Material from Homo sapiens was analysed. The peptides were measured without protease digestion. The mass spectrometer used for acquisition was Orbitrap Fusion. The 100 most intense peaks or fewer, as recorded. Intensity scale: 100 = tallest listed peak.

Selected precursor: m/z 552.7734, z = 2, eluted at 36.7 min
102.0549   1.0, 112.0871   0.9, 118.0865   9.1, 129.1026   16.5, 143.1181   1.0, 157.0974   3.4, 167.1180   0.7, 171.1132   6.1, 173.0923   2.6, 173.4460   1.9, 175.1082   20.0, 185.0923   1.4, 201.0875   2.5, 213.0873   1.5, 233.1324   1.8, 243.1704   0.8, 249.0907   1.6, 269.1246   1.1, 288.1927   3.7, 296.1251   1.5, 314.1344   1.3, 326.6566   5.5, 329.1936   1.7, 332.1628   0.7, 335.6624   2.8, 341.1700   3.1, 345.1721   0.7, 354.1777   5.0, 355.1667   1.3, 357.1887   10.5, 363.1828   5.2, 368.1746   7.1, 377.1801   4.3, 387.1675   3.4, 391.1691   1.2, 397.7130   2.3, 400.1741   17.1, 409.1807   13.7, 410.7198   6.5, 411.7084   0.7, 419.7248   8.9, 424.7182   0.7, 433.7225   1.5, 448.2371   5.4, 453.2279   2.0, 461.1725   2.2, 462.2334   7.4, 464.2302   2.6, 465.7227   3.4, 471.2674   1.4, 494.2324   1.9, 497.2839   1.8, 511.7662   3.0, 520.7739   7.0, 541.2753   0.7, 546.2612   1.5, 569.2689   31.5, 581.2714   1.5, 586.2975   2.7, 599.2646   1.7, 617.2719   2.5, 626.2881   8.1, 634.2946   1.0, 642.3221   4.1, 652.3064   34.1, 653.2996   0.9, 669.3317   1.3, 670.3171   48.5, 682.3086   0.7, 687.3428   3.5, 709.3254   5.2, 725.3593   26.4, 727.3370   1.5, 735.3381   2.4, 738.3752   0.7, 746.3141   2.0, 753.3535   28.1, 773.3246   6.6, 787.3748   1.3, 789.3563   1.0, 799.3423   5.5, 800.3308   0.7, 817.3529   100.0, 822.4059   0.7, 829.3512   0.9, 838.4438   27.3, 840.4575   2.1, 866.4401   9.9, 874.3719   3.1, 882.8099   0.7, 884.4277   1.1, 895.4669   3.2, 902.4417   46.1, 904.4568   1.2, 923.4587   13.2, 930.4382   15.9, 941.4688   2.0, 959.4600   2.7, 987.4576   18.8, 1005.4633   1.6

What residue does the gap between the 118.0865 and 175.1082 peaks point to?
The gap amounts to 57.0217; the matching residue is glycine (G) at residue mass 57.0215.

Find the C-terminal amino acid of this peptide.
Valine (V).

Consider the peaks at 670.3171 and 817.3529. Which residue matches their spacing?
The gap equals 147.0358 and corresponds to methionine (M) with oxidation, which has a residue mass of 147.0354.

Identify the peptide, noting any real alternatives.
* AERPDTM(ox)LGV	99%

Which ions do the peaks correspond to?
y1 118.0865
y2 175.1082
y3 288.1927
y8 904.4568
b2 201.0875
b3 357.1887
b5 569.2689
b6 670.3171
b6^2+ 335.6624
b7 817.3529
b7^2+ 409.1807
b8 930.4382
b8^2+ 465.7227
b9 987.4576
b9^2+ 494.2324
y2-H2O 157.0974
y8-CH4SO 840.4575
b6-H2O 652.3064
b6-H2O^2+ 326.6566
b7-CH4SO 753.3535
b7-H2O 799.3423
b7-NH3 800.3308
b7-H2O^2+ 400.1741
b8-CH4SO 866.4401
b9-CH4SO 923.4587
a2 173.0923
a3 329.1936
a5 541.2753
a6 642.3221
a7 789.3563
a8 902.4417
a9 959.4600
p-CH4SO^2+ 520.7739
int. LG-CO 143.1181
int. LG 171.1132
int. PD-CO 185.0923
int. PD 213.0873
int. TM(ox) 249.0907
int. PDT-H2O 296.1251
int. PDT 314.1344
int. PDTM(ox) 461.1725
Imm-E 102.0549
Imm-R-NH3 112.0871

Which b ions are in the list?
b2, b3, b5, b6, b7, b8 and b9.

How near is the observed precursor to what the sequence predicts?
m/z (calc) = 552.7713; error = +3.7 ppm.

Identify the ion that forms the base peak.
m/z 817.3529 is identified as b7, representing the first 7 residues (AERPDTM), charge 1+.

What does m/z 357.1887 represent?
m/z 357.1887 is labelled b3, which refers to the first 3 residues (AER), charge 1+.